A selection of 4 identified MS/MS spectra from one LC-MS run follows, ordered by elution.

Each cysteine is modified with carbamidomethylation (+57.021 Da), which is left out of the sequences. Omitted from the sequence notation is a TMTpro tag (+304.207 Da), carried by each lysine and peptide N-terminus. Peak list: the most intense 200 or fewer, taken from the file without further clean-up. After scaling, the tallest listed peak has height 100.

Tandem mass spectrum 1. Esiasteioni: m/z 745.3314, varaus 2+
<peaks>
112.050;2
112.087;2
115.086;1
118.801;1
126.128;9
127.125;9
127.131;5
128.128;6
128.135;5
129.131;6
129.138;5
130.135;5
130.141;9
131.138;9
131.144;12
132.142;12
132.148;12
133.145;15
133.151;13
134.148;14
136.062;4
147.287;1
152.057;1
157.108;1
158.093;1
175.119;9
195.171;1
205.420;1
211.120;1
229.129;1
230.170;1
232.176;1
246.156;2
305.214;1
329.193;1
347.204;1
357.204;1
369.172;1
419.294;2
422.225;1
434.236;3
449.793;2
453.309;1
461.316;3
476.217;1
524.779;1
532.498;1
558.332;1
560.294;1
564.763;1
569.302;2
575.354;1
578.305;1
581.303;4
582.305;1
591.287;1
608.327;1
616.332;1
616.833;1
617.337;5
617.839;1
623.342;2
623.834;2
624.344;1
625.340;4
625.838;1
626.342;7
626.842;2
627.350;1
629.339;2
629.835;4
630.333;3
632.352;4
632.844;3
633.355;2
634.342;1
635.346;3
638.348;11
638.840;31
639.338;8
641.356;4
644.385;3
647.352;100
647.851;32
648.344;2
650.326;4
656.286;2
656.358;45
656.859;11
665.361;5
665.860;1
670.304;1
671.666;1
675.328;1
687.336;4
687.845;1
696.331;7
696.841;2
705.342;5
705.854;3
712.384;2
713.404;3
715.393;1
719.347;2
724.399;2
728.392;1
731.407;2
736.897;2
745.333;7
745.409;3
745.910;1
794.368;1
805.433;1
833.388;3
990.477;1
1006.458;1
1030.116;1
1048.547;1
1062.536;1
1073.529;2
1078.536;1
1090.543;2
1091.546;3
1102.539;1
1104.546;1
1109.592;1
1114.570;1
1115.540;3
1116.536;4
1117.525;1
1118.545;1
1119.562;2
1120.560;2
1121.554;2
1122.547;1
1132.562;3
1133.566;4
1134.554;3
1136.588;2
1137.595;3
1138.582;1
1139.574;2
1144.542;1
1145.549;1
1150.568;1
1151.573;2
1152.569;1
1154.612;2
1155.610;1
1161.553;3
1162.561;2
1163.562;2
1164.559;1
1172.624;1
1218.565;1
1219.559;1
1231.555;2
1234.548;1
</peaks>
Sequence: RNS(ph)S(ph)FSTAR (confidence 85%)
Mods: phosphorylation on S3 and phosphorylation on S4
Precursor error: +2.3 ppm
Protein's organism: Homo sapiens
Assignments: 175.119 y1, 246.156 y2, 347.204 y3, 434.236 y4, 581.303 y5, 461.316 b1, 575.354 b2, 157.108 y1-H2O, 158.093 y1-NH3, 229.129 y2-NH3, 329.193 y3-H2O, 650.326 y6-H3PO4, 558.332 b2-NH3, 644.385 b3-H3PO4, 745.333 precursor++, 112.087 immonium R-NH3, 305.214 whole tag, 126.128 tag reporter, 127.125 tag reporter, 127.131 tag reporter, 128.128 tag reporter, 128.135 tag reporter, 129.131 tag reporter, 129.138 tag reporter, 130.135 tag reporter, 130.141 tag reporter, 131.138 tag reporter, 131.144 tag reporter, 132.142 tag reporter, 132.148 tag reporter, 133.145 tag reporter, 133.151 tag reporter, 134.148 tag reporter, 582.305 y5 13C

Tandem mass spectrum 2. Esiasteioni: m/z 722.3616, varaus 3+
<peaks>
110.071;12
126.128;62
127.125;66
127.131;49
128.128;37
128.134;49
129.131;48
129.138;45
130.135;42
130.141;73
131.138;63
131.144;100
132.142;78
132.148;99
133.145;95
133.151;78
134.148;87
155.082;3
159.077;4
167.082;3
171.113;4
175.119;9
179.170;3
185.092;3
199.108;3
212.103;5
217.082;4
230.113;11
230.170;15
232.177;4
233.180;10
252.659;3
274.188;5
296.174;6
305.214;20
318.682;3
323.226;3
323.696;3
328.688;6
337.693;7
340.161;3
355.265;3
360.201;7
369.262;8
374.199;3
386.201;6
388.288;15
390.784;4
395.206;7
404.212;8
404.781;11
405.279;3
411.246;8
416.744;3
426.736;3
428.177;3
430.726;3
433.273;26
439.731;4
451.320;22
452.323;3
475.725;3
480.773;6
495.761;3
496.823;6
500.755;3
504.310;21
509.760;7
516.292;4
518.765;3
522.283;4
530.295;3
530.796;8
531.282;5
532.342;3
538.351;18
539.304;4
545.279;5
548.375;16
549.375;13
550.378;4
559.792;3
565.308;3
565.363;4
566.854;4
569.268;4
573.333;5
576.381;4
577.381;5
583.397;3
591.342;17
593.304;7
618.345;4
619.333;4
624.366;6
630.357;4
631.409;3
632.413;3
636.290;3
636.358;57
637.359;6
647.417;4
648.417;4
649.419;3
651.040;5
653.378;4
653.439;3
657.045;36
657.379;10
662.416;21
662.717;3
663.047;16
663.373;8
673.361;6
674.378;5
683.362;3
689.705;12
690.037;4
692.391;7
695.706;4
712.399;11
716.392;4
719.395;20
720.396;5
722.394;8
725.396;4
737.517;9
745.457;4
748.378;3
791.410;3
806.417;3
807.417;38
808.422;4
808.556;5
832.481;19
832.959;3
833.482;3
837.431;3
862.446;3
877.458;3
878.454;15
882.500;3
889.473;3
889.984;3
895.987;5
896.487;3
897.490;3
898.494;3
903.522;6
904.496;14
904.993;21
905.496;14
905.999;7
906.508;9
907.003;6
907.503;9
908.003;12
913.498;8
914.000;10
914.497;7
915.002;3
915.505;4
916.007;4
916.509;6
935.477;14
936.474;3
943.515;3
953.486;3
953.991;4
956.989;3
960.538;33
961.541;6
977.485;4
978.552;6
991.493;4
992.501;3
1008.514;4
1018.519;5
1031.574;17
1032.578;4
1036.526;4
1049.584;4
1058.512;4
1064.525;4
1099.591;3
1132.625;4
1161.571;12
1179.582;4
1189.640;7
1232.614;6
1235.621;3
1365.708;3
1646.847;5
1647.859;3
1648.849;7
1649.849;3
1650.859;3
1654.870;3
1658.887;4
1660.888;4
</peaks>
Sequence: QASTDAGTAGALT(ph)PQHVR (confidence 99%)
Mods: phosphorylation on T13
Precursor error: +1.4 ppm
Protein's organism: Homo sapiens
Assignments: 175.119 y1, 274.188 y2, 411.246 y3, 539.304 y4, 636.358 y5, 318.682 y5++, 1058.512 y9, 433.273 b1, 504.310 b2, 591.342 b3, 692.391 b4, 807.417 b5, 878.454 b6, 935.477 b7, 1036.526 b8, 1235.621 b11, 522.283 y4-NH3, 619.333 y5-NH3, 719.395 y6-H3PO4, 360.201 y6-H3PO4++, 832.481 y7-H3PO4, 416.744 y7-H3PO4++, 903.522 y8-H3PO4, 960.538 y9-H3PO4, 480.773 y9-H3PO4++, 1031.574 y10-H3PO4, 516.292 y10-H3PO4++, 1132.625 y11-H3PO4, 1189.640 y12-H3PO4, 573.333 b3-H2O, 674.378 b4-H2O, 1018.519 b8-H2O, 689.705 precursor-H3PO4+++, 159.077 internal AS, 212.103 internal AGT-H2O, 217.082 internal TD, 230.113 internal AGT, 110.071 immonium H, 305.214 whole tag, 126.128 tag reporter, 127.125 tag reporter, 127.131 tag reporter, 128.128 tag reporter, 128.134 tag reporter, 129.131 tag reporter, 129.138 tag reporter, 130.135 tag reporter, 130.141 tag reporter, 131.138 tag reporter, 131.144 tag reporter, 132.142 tag reporter, 132.148 tag reporter, 133.145 tag reporter, 133.151 tag reporter, 134.148 tag reporter, 637.359 y5 13C, 690.037 precursor-H3PO4+++ 13C, 720.396 y6-H3PO4 13C, 808.422 b5 13C, 833.482 y7-H3PO4 13C, 936.474 b7 13C, 961.541 y9-H3PO4 13C, 1032.578 y10-H3PO4 13C

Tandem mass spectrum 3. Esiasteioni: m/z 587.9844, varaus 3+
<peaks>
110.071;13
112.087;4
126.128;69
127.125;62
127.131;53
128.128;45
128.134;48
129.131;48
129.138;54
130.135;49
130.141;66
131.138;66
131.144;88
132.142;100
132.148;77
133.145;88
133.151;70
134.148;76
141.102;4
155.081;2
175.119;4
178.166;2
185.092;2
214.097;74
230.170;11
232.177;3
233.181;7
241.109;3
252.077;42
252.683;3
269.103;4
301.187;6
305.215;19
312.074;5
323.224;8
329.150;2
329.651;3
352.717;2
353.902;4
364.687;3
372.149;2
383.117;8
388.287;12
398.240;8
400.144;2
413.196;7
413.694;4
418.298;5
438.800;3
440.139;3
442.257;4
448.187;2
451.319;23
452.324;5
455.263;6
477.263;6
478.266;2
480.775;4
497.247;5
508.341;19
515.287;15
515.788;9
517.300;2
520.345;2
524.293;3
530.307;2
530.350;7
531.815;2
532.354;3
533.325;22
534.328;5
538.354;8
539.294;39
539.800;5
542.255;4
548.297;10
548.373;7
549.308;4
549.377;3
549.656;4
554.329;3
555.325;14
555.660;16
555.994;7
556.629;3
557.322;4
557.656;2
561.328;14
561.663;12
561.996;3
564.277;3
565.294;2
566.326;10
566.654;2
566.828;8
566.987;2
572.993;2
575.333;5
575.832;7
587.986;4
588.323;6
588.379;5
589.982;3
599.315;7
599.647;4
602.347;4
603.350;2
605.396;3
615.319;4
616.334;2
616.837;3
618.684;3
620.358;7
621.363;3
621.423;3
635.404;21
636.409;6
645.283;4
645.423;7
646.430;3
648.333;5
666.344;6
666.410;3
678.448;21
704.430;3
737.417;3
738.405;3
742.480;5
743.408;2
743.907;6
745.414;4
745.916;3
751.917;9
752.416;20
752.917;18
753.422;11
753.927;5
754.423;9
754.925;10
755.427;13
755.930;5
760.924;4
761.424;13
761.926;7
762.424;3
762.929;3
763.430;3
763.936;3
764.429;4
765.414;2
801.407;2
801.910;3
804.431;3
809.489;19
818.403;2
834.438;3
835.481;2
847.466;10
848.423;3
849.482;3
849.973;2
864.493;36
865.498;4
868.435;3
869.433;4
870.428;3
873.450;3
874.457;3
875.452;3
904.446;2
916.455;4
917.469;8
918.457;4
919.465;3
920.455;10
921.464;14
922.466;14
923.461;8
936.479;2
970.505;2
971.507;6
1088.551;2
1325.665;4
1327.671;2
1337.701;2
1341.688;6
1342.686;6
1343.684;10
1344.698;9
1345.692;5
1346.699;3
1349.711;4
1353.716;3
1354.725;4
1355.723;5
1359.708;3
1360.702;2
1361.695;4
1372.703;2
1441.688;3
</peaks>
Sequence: LDSPSRS(ph)PSK (confidence 95%)
Mods: phosphorylation on S7
Precursor error: -0.3 ppm
Protein's organism: Homo sapiens
Assignments: 451.319 y1, 538.354 y2, 635.404 y3, 615.319 y8++, 418.298 b1, 533.325 b2, 620.358 b3, 480.775 b6++, 564.277 b7++, 520.345 y2-H2O, 704.430 y4-H3PO4, 352.717 y4-H3PO4++, 566.326 y8-H3PO4++, 602.347 b3-H2O, 515.287 b7-H3PO4++, 555.325 precursor-H3PO4+++, 587.986 precursor+++, 112.087 immonium R-NH3, 305.215 whole tag, 126.128 tag reporter, 127.125 tag reporter, 127.131 tag reporter, 128.128 tag reporter, 128.134 tag reporter, 129.131 tag reporter, 129.138 tag reporter, 130.135 tag reporter, 130.141 tag reporter, 131.138 tag reporter, 131.144 tag reporter, 132.142 tag reporter, 132.148 tag reporter, 133.145 tag reporter, 133.151 tag reporter, 134.148 tag reporter, 452.324 y1 13C, 515.788 b7-H3PO4++ 13C, 534.328 b2 13C, 555.660 precursor-H3PO4+++ 13C, 555.994 precursor-H3PO4+++ 13C2, 566.828 y8-H3PO4++ 13C, 588.323 precursor+++ 13C, 603.350 b3-H2O 13C, 621.363 b3 13C, 636.409 y3 13C

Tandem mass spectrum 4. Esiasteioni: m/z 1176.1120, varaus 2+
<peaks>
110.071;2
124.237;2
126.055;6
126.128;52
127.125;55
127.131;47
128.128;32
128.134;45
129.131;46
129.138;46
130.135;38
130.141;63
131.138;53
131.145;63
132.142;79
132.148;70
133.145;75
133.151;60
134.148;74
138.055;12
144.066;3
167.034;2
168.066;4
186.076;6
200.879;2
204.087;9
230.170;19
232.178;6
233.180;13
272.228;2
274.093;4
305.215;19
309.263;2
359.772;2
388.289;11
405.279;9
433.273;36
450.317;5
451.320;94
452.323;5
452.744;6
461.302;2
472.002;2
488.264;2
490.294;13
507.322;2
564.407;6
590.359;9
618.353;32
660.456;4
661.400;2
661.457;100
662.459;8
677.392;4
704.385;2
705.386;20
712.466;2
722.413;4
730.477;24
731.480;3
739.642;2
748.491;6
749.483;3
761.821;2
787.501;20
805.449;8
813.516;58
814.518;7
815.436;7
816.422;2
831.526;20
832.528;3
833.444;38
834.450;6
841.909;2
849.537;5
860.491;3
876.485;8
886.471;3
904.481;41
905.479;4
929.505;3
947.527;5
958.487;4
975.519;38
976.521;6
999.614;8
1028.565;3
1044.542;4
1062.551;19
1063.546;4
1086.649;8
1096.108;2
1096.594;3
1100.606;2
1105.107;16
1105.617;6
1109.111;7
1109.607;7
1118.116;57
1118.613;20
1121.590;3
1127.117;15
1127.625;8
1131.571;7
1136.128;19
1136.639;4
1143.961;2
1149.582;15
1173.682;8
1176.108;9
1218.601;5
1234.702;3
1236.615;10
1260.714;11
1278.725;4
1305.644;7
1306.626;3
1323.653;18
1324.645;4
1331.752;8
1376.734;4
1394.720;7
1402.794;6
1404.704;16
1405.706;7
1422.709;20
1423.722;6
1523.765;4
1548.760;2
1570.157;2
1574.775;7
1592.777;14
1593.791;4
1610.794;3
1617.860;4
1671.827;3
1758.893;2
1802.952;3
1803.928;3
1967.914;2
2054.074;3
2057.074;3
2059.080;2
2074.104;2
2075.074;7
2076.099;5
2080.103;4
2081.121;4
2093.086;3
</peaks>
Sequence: QGQSQAASSSSVTS(ph)PIK (confidence 98%)
Mods: phosphorylation on S14
Precursor error: +2.9 ppm
Protein's organism: Homo sapiens
Assignments: 451.320 y1, 564.407 y2, 661.457 y3, 929.505 y5, 1028.565 y6, 433.273 b1, 490.294 b2, 618.353 b3, 705.386 b4, 833.444 b5, 904.481 b6, 975.519 b7, 1062.551 b8, 1149.582 b9, 1236.615 b10, 1323.653 b11, 1422.709 b12, 1523.765 b13, 730.477 y4-H3PO4, 831.526 y5-H3PO4, 1278.725 y10-H3PO4, 815.436 b5-H2O, 816.422 b5-NH3, 886.471 b6-H2O, 958.487 b7-NH3, 1044.542 b8-H2O, 1131.571 b9-H2O, 1218.601 b10-H2O, 1305.644 b11-H2O, 1306.626 b11-NH3, 1404.704 b12-H2O, 1592.777 b14-H3PO4, 405.279 a1, 590.359 a3, 677.392 a4, 805.449 a5, 876.485 a6, 947.527 a7, 1121.590 a9, 1394.720 a12, 1127.117 precursor-H3PO4++, 1176.108 precursor++, 305.215 whole tag, 126.128 tag reporter, 127.125 tag reporter, 127.131 tag reporter, 128.128 tag reporter, 128.134 tag reporter, 129.131 tag reporter, 129.138 tag reporter, 130.135 tag reporter, 130.141 tag reporter, 131.138 tag reporter, 131.145 tag reporter, 132.142 tag reporter, 132.148 tag reporter, 133.145 tag reporter, 133.151 tag reporter, 134.148 tag reporter, 452.323 y1 13C, 662.459 y3 13C, 731.480 y4-H3PO4 13C, 832.528 y5-H3PO4 13C, 834.450 b5 13C, 905.479 b6 13C, 976.521 b7 13C, 1063.546 b8 13C, 1127.625 precursor-H3PO4++ 13C, 1324.645 b11 13C, 1405.706 b12-H2O 13C, 1423.722 b12 13C, 1593.791 b14-H3PO4 13C

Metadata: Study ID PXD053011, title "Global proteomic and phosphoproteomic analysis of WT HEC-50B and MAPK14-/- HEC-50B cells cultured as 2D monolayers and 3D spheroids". Species of origin: Homo sapiens. Recorded for this sample: strain: HEC-50B; material: cells; time: 12 days culture; extract: phosphopeptides (Fe-NTA enrichment); mixed conditions: wild type and MAPK14 knockout, 2D monolayer and 3D spheroid; fraction: 4. Protein cleavage by trypsin. Instrument: Orbitrap Exploris 480 (fragmentation by HCD).